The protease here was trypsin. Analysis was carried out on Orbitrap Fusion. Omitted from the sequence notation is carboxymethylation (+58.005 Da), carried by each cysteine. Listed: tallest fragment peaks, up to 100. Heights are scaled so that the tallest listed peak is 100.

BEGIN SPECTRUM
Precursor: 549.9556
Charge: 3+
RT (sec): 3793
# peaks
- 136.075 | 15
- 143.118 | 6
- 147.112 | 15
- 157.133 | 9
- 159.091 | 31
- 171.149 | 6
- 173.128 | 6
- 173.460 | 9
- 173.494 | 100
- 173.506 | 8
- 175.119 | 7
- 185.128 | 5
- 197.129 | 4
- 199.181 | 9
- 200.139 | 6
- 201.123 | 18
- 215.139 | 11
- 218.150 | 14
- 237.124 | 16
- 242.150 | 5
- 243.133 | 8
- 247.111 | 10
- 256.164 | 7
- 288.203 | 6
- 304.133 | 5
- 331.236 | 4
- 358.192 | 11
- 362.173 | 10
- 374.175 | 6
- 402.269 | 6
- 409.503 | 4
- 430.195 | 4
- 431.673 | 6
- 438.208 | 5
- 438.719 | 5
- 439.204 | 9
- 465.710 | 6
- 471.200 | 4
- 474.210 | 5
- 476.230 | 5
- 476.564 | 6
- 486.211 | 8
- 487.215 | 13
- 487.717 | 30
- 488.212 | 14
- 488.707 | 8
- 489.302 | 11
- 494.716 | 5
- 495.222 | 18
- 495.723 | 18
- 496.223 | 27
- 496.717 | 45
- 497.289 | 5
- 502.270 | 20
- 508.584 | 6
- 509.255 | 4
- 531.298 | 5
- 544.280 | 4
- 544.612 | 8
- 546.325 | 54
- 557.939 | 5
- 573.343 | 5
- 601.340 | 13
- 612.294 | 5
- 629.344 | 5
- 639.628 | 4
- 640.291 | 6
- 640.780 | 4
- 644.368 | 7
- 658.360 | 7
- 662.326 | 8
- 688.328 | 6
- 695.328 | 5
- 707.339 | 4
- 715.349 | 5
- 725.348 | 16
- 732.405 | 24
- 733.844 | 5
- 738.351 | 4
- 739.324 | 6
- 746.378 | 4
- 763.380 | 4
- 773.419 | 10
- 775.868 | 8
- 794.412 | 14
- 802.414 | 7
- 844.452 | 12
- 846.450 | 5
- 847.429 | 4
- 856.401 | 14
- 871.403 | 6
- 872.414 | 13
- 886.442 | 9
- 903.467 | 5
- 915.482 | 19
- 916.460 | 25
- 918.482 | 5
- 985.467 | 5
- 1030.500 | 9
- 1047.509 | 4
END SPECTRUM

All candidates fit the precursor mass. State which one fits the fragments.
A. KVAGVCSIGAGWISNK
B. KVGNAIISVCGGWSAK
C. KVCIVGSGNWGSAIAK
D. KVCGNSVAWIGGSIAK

C. Matched b and y ions per candidate: 1 for A, 2 for B, 15 for C and 3 for D.

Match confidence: 0.99
Peak identities:
y(1): 147.112
immonium W: 159.091
y(2)-18: 200.139
y(2)-17: 201.123
y(2): 218.150
int AIA: 256.164
y(3): 331.236
y(7)-17^2: 358.192
int VCI: 374.175
y(4): 402.269
y(5): 489.302
b(4): 502.270
p-17^3: 544.280
y(6): 546.325
a(5): 573.343
b(5): 601.340
b(6): 658.360
b(14)-17^2: 707.339
y(7): 732.405
b(8): 802.414
y(8): 846.450
y(9)-17: 886.442
y(9): 903.467
b(9): 916.460
y(11)-17: 1030.500
y(11): 1047.509